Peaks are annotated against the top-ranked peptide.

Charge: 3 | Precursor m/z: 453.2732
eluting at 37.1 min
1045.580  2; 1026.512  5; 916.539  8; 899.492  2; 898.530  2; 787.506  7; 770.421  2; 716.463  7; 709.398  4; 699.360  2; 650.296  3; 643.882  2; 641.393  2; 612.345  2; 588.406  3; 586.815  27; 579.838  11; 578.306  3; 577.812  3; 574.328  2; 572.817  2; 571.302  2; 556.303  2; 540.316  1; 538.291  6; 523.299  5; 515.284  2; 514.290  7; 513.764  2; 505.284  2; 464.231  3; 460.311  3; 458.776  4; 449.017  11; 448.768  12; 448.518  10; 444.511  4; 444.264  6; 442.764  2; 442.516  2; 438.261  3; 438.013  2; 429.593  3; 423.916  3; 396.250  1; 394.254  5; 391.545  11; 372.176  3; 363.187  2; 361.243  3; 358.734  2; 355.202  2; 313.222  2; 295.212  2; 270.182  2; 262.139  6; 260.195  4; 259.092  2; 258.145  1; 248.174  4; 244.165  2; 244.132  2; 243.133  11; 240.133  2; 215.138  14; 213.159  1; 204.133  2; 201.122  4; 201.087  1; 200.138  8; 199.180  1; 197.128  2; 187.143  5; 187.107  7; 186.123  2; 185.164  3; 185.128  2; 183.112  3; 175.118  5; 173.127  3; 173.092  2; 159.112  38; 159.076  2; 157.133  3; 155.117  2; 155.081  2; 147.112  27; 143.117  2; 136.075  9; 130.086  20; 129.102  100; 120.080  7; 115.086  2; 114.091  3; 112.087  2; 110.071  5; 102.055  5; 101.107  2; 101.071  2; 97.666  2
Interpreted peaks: 129.102 -> y1-H2O, 147.112 -> y1, 130.086 -> y1-NH3, 579.838 -> y11++, 916.539 -> y9, 200.138 -> b2, 514.290 -> y10-H2O++, 716.463 -> y7, 787.506 -> y8, 523.299 -> y10++, 394.254 -> y8++, 102.055 -> imm. E, 458.776 -> y9++, 260.195 -> y2, 460.311 -> y4, 183.112 -> b2-NH3, 588.406 -> y5, 429.593 -> y12+++, 361.243 -> y3, 372.176 -> internal-LEE, 358.734 -> y7++, 898.530 -> y9-H2O, 1045.580 -> y10, 313.222 -> b3, 295.212 -> b3-H2O, 101.107 -> imm. K, 643.882 -> y12++, 699.360 -> b7, 571.302 -> b5
Call: AKLEEAGAKVTLK, probability 0.99
Mods: none | Formula: C60H108N16O19 | Monoisotopic mass: 1356.7977 Da | Error: +0.1 ppm | Intensity explained: 45% | Backbone bonds with an ion: 12 of 12 | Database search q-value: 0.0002

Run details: Digestion protease: trypsin. Fragmentation: HCD; instrument: Q Exactive Plus.